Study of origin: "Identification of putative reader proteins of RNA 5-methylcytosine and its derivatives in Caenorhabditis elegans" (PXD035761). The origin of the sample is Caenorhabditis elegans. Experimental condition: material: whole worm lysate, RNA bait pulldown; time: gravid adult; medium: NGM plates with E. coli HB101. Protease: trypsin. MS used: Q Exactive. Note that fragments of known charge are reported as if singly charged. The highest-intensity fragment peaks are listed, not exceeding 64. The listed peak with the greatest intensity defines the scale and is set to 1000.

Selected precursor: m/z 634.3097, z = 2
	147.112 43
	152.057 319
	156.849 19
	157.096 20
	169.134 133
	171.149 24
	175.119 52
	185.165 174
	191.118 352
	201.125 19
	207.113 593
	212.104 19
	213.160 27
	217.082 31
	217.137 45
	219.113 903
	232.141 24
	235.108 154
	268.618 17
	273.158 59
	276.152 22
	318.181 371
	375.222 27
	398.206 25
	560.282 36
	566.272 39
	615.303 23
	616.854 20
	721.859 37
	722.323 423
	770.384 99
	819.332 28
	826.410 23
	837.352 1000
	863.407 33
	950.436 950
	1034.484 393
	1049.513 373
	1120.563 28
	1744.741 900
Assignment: FAVIDSSNMAGR [99%]
Formula: C53H86N16O18S
Theoretical neutral mass: 1266.6027 Da
Error: +1.7 ppm
Bonds covered: 6 of 11
Protein: Chromatin target of PRMT1 protein C-terminal domain-containing protein (aly-3, Q21559)
Location: 144-155
Precursor neutral mass: 1266.605 Da
Fragment annotation: 175.12: y1+ | 232.14: y2+ | 722.32: y7+ | 837.35: y8+ | 950.44: y9+ | 1049.51: y10+ | 219.11: b2+ | 318.18: b3+ | 191.12: a2+ | 185.17: internal VI-CO | 213.16: internal VI